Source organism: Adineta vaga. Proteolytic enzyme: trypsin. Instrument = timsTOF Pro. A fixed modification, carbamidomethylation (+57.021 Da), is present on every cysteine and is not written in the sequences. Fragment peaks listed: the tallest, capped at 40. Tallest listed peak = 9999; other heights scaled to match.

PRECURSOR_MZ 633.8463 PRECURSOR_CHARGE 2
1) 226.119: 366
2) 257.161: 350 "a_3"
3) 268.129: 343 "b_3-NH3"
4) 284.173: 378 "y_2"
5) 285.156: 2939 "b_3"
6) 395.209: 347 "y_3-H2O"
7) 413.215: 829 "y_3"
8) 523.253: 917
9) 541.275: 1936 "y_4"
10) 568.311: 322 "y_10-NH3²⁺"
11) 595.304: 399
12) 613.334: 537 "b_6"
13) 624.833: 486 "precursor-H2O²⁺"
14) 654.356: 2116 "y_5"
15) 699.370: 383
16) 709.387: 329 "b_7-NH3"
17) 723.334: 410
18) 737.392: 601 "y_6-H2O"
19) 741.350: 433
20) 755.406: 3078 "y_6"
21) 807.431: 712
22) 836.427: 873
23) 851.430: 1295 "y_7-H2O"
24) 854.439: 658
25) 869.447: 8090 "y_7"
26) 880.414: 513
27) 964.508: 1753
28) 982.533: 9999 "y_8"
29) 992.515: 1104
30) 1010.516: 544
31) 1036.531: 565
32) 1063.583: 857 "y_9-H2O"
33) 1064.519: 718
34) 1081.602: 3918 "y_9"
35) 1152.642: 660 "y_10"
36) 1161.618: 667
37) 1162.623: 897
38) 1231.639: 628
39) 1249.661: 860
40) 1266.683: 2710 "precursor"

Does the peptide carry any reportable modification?
The answer is no.

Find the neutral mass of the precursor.
Multiplying (m/z − 1.00728) by 2 gives a neutral mass of 1265.678 Da.

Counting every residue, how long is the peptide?
11 amino acid residues.

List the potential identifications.
NAVLNTIQEHK
ID confidence: 99%

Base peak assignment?
That peak, m/z 982.533, is y_8: the last 8 residues (LNTIQEHK), charge 1+.

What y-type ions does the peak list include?
y2, y3, y4, y5, y6, y7, y8, y9 and y10.

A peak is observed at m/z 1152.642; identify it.
m/z 1152.642 is labelled y_10, which refers to the last 10 residues (AVLNTIQEHK), charge 1+.

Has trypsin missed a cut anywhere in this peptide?
It has none.